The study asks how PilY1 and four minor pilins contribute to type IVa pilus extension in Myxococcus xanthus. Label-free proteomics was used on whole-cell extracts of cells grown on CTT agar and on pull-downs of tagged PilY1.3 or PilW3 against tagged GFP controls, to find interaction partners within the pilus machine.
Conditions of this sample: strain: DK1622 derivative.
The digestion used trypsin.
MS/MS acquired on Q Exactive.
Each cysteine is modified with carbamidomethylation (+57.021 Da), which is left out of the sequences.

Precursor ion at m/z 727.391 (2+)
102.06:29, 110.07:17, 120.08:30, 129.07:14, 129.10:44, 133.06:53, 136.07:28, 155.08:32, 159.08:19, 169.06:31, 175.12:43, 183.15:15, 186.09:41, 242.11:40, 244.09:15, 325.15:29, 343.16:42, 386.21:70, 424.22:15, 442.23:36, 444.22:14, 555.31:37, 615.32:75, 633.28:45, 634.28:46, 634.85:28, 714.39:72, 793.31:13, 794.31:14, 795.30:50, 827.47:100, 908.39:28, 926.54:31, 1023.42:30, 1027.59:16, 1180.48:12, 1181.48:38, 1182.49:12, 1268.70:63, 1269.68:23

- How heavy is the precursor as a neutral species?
  First m/z − 1.00728, then × 2: 1452.767 Da.

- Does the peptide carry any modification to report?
  Negative.

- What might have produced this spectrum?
  1. GQPGSTVLVTQPGGR - 99%

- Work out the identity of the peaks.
  internal PG at 155.08, b(2)-NH3 at 169.06, y(1) at 175.12, b(2) at 186.09, internal PGS at 242.11, internal PGST at 343.16, y(4) at 386.21, internal PGSTV at 442.23, internal PGSTVL at 555.31, y(6) at 615.32, y(13)++ at 634.85, y(7) at 714.39, y(8) at 827.47, y(9) at 926.54, y(10) at 1027.59, y(13) at 1268.70

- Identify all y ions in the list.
  y1, y4, y6, y7, y8, y9, y10 and y13.

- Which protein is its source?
  DUF5666 domain-containing protein (MXAN_2676, Q1D8Y0), residues 74 to 88.